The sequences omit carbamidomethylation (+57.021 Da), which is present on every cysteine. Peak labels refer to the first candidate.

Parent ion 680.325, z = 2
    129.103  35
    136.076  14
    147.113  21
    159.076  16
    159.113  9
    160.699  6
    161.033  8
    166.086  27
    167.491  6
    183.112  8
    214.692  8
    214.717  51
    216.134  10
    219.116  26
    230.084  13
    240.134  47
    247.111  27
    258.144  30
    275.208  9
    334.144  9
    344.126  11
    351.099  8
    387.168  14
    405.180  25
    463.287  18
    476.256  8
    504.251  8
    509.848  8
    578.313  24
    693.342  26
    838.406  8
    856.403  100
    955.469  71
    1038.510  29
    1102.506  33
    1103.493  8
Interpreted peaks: {"147.113": "y(1)", "275.208": "y(2)", "463.287": "y(4)", "578.313": "y(5)", "693.342": "y(6)", "856.403": "y(7)", "955.469": "y(8)", "1102.506": "y(9)", "159.076": "b(2)", "258.144": "b(3)", "405.180": "b(4)", "504.251": "b(5)", "129.103": "y(1)-H2O", "1038.510": "y(9)-CH4SO", "240.134": "b(3)-H2O", "387.168": "b(4)-H2O", "476.256": "a(5)", "216.134": "int. SK", "219.116": "int. VM[Oxidation]-CO", "247.111": "int. VM[Oxidation]", "334.144": "int. SVM[Oxidation]", "136.076": "immonium Y"}
Likeliest peptide: ASVM[Oxidation]VYDDTSKK, confident
Theoretical neutral mass: 1358.6388 Da
Backbone bonds with an ion: 9 of 11
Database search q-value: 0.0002
Protein match: Ena/VASP-like protein (EVL, Q9UI08)
Protein positions: 11-22
Neutral mass: 1358.635 Da

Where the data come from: This one is from Homo sapiens. The sample: material: activated CD4+ T cells; clinical group: healthy; extract: anti-V5 immunoprecipitation, in-gel tryptic digest. Digestion was done with trypsin. The fragmentation method was HCD, and the measurements were made on Q Exactive HF.